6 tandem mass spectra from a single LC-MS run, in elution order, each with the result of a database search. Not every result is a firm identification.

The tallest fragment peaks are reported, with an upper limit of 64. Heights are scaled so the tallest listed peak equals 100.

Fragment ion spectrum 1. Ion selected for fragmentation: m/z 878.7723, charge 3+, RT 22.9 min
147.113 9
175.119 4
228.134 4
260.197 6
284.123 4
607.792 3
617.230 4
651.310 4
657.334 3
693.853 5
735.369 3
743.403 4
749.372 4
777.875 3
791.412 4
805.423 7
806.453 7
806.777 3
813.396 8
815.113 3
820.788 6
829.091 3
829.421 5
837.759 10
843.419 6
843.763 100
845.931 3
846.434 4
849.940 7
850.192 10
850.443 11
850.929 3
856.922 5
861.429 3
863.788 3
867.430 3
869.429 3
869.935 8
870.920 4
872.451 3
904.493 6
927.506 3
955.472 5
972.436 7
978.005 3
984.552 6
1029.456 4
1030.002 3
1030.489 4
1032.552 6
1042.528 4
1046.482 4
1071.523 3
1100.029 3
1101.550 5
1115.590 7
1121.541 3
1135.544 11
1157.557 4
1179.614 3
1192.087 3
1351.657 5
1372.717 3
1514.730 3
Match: DSVAQRGEEGKGSIM[Carbamidomethyl]GALGNMTGAIK, probability 0.40
Explained peaks: 147.113 (y1), 260.197 (y2), 791.412 (y8), 904.493 (y9), 1032.552 (y11), 657.334 (b6), 972.436 (b9), 1029.456 (b10), 1157.557 (b11), 607.792 (b12^2+), 651.310 (b13^2+), 284.123 (b3-H2O)

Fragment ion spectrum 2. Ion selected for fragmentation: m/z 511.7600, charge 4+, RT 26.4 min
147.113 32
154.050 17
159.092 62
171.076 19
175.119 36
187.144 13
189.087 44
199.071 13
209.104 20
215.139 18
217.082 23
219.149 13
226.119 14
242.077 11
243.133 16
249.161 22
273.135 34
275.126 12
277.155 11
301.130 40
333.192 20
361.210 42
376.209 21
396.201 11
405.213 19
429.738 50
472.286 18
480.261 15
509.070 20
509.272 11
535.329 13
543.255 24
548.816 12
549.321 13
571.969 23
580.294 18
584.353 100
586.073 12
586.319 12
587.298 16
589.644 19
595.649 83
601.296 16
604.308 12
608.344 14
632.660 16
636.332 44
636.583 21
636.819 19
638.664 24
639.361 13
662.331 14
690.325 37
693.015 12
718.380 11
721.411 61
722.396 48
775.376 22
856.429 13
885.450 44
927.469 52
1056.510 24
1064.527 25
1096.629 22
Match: SEGGRIE[Carbamidomethyl]VWDHHAPQLR, probability 0.20; or [Carbamidomethyl]-SEGGRIEVWDHHAPQLR, probability 0.15
Explained peaks (top candidate): 175.119 (y1), 584.353 (y5), 721.411 (y6), 361.210 (y6^2+), 429.738 (y7^2+), 580.294 (y9^2+), 571.969 (y13^3+), 217.082 (b2), 885.450 (b8), 199.071 (b2-H2O), 189.087 (a2), 159.092 (immonium W)

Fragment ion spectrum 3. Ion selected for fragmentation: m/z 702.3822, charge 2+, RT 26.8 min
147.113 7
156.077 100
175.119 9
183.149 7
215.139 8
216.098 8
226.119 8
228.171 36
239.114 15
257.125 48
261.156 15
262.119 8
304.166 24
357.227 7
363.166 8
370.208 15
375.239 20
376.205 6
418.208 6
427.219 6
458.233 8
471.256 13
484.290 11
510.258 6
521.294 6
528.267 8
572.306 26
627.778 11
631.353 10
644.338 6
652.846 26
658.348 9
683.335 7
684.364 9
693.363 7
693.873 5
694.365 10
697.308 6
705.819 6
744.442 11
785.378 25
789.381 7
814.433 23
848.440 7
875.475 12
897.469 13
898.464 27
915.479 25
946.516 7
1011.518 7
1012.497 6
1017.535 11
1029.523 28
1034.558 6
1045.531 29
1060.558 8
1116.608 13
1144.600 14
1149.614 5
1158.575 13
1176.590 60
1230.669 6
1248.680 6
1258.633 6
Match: VKFNTLETTLTH, probability 0.99
PTMs: none
Termini: one end was not made by the enzyme
Explained peaks: 156.077 (y1), 257.125 (y2), 370.208 (y3), 471.256 (y4), 572.306 (y5), 814.433 (y7), 915.479 (y8), 1029.523 (y9), 1176.590 (y10), 652.846 (y11^2+), 228.171 (b2), 375.239 (b3), 1034.558 (b9), 1248.680 (b11), 239.114 (y2-H2O), 683.335 (y6-H2O), 897.469 (y8-H2O), 1011.518 (y9-H2O), 1012.497 (y9-NH3), 1158.575 (y10-H2O), 644.338 (y11-NH3^2+), 357.227 (b3-H2O), 1017.535 (b9-NH3), 1230.669 (b11-H2O), 693.873 (prec-NH3^2+), 215.139 (internal TL), 216.098 (internal NT), 262.119 (internal FN), 363.166 (internal FNT)

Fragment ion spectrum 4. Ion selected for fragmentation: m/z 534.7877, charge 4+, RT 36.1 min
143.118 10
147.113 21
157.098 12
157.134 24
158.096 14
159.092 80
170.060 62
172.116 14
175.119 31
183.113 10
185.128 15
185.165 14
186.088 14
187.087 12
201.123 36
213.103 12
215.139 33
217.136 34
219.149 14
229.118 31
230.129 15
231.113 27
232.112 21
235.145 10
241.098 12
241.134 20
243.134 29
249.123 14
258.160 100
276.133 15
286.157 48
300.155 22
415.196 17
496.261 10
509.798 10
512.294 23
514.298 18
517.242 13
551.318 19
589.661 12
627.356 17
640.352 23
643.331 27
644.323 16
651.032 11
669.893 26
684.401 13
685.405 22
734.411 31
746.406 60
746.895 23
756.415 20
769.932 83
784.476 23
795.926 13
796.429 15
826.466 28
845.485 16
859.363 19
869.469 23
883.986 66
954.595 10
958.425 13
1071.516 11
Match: no confident match

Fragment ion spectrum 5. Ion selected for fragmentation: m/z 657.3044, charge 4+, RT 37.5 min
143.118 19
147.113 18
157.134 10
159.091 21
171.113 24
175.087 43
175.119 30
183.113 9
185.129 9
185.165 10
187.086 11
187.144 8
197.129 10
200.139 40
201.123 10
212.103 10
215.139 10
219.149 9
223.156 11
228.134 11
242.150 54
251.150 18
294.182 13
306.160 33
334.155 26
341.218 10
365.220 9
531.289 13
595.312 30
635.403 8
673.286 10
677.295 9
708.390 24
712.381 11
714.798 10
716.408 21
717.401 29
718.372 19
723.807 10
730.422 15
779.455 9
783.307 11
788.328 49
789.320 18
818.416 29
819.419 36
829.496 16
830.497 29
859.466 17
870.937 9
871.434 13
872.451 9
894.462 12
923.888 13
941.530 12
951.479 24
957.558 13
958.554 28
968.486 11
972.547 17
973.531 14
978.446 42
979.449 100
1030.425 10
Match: HLDC[Carbamidomethyl]AADYRNETEVGDALTEAFK with an M+1 precursor, probability 0.99
PTMs: carbamidomethylation on C4
Explained peaks: 147.113 (y1), 294.182 (y2), 365.220 (y3), 183.113 (y3^2+), 595.312 (y5), 708.390 (y6), 894.462 (y8), 951.479 (y9), 251.150 (b2), 783.307 (b7), 673.286 (b11^2+), 723.807 (b12^2+), 788.328 (b13^2+), 923.888 (b16^2+), 714.798 (b12-H2O^2+), 223.156 (a2)

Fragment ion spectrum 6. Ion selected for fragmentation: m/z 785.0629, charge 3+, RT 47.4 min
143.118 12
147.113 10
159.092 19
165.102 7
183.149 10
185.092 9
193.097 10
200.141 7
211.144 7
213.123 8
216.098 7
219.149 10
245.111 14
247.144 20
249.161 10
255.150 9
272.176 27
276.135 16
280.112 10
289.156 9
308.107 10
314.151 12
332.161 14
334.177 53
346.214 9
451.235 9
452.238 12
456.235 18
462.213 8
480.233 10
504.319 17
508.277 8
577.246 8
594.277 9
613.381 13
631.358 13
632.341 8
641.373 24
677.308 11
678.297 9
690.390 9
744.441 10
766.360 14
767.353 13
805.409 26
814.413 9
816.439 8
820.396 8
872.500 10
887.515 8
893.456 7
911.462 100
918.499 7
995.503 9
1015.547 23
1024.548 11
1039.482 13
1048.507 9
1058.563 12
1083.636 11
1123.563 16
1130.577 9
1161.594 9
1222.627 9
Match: WIGSSNHNTLLDPLN[Deamidated]GEPFIK, probability 0.90
PTMs: deamidation on N15
Explained peaks: 147.113 (y1), 504.319 (y4), 690.390 (y6), 805.409 (y7), 918.499 (y8), 1015.547 (y9), 508.277 (y9^2+), 1130.577 (y10), 451.235 (y8-NH3^2+), 272.176 (a2), 159.092 (immonium W)

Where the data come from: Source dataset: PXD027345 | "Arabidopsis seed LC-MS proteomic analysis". The sample analysed here came from Arabidopsis thaliana. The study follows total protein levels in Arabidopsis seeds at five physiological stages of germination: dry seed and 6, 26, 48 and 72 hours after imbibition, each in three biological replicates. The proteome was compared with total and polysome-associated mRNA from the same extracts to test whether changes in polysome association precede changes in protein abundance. The protein sample was treated with trypsin for digestion. Instrument = Q Exactive HF; fragmentation = HCD.